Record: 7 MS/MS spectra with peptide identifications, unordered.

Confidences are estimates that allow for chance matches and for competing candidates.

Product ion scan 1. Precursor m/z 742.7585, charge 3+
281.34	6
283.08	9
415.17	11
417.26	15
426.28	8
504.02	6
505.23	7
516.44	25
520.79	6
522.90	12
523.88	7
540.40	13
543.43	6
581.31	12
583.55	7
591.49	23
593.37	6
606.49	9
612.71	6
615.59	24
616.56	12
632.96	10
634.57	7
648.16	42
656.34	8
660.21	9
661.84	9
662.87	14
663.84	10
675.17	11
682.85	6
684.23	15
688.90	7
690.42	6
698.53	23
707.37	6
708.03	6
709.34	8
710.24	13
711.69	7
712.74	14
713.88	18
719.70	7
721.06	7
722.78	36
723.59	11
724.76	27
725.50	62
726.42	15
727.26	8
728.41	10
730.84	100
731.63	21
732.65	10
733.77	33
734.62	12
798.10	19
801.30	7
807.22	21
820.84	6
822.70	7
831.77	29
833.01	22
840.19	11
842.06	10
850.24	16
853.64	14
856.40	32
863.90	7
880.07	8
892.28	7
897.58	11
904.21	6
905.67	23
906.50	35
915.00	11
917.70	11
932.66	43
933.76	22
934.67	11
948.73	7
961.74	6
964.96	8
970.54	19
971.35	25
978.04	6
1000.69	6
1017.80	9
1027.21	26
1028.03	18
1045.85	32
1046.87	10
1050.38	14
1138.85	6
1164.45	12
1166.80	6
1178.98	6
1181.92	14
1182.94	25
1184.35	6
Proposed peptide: KIDIIAEDLGIITTDVVELR, probability 0.90
Peaks accounted for:
  417.26 y(3)
  516.44 y(4)
  615.59 y(5)
  730.84 y(6)
  831.77 y(7)
  932.66 y(8)
  1045.85 y(9)
  722.78 y(13)^2
  822.70 y(15)^2
  583.55 b(5)
  1181.92 b(11)
  591.49 b(11)^2
  648.16 b(12)^2
  698.53 b(13)^2
  856.40 b(16)^2
  905.67 b(17)^2
  616.56 y(5) isotope
  933.76 y(8) isotope
  1046.87 y(9) isotope

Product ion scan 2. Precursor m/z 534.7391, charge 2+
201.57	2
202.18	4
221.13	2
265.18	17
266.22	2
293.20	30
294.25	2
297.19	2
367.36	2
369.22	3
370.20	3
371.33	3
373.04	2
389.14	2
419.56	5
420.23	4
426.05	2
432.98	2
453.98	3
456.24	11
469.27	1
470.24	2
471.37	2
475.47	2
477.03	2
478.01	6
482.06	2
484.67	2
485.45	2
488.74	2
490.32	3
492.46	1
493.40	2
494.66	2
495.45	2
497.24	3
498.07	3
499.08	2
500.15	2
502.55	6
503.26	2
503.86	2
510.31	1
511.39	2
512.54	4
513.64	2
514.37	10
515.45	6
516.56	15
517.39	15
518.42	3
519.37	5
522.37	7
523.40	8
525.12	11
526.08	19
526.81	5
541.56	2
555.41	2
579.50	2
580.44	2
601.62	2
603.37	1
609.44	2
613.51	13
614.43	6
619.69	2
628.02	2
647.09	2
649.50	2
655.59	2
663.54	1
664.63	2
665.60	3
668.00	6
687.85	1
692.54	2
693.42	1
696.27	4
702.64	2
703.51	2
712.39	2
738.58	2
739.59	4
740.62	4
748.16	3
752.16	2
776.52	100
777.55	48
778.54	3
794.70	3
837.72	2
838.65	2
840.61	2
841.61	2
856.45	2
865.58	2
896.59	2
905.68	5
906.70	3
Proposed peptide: YEYVM(+15.99)YGK, probability 0.98
Peaks accounted for:
  367.36 y(3)
  514.37 y(4)
  613.51 y(5)
  776.52 y(6)
  905.68 y(7)
  293.20 b(2)
  456.24 b(3)
  865.58 b(6)
  265.18 a(2)
  526.08 precursor-H2O^2
  614.43 y(5) isotope
  777.55 y(6) isotope
  906.70 y(7) isotope

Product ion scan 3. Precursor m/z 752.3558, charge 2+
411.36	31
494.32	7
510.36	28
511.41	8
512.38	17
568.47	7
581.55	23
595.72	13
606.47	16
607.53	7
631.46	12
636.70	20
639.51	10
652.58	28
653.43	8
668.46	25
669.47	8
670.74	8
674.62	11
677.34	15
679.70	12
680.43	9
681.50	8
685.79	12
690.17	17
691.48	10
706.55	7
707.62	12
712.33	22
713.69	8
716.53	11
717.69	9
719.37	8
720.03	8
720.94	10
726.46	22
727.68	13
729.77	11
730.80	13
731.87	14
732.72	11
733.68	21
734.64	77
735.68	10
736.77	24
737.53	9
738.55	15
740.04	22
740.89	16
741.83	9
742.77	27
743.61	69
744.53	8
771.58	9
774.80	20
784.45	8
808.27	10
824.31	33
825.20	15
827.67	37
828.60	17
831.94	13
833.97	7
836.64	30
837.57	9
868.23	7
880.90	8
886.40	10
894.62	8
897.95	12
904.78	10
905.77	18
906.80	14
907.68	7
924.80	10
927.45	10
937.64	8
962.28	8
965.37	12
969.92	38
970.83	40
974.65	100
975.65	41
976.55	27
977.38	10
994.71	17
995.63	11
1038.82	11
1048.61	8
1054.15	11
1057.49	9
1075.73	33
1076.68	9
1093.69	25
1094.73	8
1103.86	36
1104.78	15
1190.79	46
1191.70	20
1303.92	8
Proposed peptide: EALSEFDMAVYTK, probability 0.99
Peaks accounted for:
  411.36 y(3)
  510.36 y(4)
  581.55 y(5)
  827.67 y(7)
  974.65 y(8)
  1103.86 y(9)
  1190.79 y(10)
  1303.92 y(11)
  994.71 b(9)
  1093.69 b(10)
  512.38 b(5)-H2O
  1075.73 b(10)-H2O
  743.61 precursor-H2O^2
  511.41 y(4) isotope
  828.60 y(7) isotope
  975.65 y(8) isotope
  995.63 b(9) isotope
  1076.68 b(10)-H2O isotope
  1094.73 b(10) isotope
  1104.78 y(9) isotope
  1191.70 y(10) isotope

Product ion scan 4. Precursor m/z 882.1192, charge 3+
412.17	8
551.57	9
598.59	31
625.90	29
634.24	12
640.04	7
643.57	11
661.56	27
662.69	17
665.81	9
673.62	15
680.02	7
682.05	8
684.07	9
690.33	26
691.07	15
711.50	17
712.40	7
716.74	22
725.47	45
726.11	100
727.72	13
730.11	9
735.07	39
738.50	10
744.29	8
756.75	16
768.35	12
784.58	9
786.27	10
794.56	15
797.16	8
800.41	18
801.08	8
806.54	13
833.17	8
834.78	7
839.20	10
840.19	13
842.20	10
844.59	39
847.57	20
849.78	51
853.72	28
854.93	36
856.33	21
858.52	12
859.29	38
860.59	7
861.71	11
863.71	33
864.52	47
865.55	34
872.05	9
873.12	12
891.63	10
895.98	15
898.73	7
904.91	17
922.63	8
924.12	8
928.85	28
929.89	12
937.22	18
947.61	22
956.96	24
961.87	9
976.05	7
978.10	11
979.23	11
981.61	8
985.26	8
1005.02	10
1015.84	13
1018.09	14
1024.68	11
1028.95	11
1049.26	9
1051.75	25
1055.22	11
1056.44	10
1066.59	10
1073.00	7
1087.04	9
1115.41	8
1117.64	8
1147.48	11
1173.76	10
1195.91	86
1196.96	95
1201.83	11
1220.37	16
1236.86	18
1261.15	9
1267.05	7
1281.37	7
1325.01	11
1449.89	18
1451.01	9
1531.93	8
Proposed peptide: DTTGHGSHVSSIAAGAPVAGVNELGLAR, probability 0.90
Peaks accounted for:
  1195.91 y(12)
  598.59 y(12)^2
  1066.59 b(11)
  625.90 b(13)^2
  661.56 b(14)^2
  725.47 b(16)^2
  859.29 b(19)^2
  937.22 b(21)^2
  1115.41 b(24)^2

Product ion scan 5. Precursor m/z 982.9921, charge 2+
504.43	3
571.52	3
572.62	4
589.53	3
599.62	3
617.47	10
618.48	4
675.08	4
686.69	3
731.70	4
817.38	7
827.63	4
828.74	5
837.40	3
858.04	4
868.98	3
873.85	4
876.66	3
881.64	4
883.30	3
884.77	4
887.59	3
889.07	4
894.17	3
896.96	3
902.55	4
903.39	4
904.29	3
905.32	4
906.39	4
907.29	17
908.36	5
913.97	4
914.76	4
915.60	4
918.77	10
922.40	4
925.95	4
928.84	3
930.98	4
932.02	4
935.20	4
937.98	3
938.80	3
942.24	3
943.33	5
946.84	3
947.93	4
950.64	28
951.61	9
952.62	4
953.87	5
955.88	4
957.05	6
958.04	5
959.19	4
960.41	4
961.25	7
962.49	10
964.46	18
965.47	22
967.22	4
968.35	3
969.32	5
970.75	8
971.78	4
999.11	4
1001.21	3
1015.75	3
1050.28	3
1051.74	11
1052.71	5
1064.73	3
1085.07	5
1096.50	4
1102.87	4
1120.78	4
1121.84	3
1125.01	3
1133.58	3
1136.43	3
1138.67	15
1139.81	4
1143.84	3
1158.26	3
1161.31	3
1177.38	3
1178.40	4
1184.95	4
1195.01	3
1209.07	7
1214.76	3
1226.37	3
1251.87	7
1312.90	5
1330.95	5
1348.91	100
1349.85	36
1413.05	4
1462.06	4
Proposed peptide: LGGEFLPLSTPDANSAGYR, probability 0.99
Peaks accounted for:
  950.64 y(9)
  1051.74 y(10)
  1138.67 y(11)
  1251.87 y(12)
  1348.91 y(13)
  504.43 b(5)
  617.47 b(6)
  827.63 b(8)
  1015.75 b(10)
  1413.05 b(14)
  1120.78 y(11)-H2O
  589.53 a(6)
  618.48 b(6) isotope
  951.61 y(9) isotope
  1052.71 y(10) isotope
  1139.81 y(11) isotope
  1349.85 y(13) isotope

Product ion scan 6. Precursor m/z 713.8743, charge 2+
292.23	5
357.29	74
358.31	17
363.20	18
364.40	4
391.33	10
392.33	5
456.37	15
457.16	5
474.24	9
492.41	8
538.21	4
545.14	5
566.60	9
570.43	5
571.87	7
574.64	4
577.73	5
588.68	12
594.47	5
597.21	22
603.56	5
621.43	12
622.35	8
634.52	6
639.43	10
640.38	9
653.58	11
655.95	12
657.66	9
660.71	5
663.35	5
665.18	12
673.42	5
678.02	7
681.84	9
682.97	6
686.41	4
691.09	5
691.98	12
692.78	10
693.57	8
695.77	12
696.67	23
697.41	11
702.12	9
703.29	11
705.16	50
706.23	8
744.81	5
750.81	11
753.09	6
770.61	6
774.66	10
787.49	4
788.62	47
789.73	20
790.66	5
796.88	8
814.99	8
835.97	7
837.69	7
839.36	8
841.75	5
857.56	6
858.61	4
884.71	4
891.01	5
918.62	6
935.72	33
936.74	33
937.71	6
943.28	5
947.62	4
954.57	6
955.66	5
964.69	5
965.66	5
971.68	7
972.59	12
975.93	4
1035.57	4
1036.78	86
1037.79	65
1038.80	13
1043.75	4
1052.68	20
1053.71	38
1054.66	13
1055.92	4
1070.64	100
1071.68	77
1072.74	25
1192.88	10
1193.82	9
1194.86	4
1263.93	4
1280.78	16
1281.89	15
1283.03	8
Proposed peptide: SFGVTFAM(+15.99)NVPIK, probability 0.99
Peaks accounted for:
  357.29 y(3)
  456.37 y(4)
  570.43 y(5)
  788.62 y(7)
  935.72 y(8)
  1036.78 y(9)
  1192.88 y(11)
  597.21 y(11)^2
  292.23 b(3)
  391.33 b(4)
  492.41 b(5)
  639.43 b(6)
  857.56 b(8)
  971.68 b(9)
  1070.64 b(10)
  1280.78 b(12)
  918.62 y(8)-NH3
  474.24 b(5)-H2O
  621.43 b(6)-H2O
  839.36 b(8)-H2O
  954.57 b(9)-NH3
  1052.68 b(10)-H2O
  363.20 a(4)
  705.16 precursor-H2O^2
  358.31 y(3) isotope
  789.73 y(7) isotope
  858.61 b(8) isotope
  1037.79 y(9) isotope
  1071.68 b(10) isotope
  1193.82 y(11) isotope
  1281.89 b(12) isotope

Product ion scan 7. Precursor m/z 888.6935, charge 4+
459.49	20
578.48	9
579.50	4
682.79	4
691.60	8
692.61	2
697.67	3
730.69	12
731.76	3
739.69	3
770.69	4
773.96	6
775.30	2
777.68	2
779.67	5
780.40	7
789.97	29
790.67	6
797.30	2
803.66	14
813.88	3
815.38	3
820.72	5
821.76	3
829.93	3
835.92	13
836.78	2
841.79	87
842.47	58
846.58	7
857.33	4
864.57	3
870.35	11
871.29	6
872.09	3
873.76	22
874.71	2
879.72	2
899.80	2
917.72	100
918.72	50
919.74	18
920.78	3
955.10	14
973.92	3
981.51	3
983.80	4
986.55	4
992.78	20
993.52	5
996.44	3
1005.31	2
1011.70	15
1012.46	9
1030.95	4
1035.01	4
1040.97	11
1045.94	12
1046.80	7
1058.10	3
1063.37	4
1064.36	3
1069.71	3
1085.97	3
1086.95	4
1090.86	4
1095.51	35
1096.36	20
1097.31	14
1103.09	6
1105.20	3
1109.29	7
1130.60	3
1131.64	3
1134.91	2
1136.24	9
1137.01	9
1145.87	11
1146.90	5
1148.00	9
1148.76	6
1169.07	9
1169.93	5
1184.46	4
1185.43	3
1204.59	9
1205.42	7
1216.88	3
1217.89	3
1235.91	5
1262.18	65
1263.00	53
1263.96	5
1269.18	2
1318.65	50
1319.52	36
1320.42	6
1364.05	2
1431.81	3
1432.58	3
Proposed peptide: VESGTGTVGISDHAQHELGDVVFADLPEIGSSVTK, probability 0.90
Peaks accounted for:
  578.48 y(6)
  917.72 y(9)
  459.49 y(9)^2
  1045.94 b(21)^2
  1095.51 b(22)^2
  730.69 b(22)^3
  841.79 b(25)^3
  1136.24 b(34)^3
  579.50 y(6) isotope
  918.72 y(9) isotope

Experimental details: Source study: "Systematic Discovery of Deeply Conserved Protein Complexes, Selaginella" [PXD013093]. The sample was prepared from Selaginella moellendorffii. Protease for the digest: trypsin. Instrument for these spectra: Orbitrap Fusion Lumos. Low-resolution MS/MS; allow 0.5 m/z on fragment masses.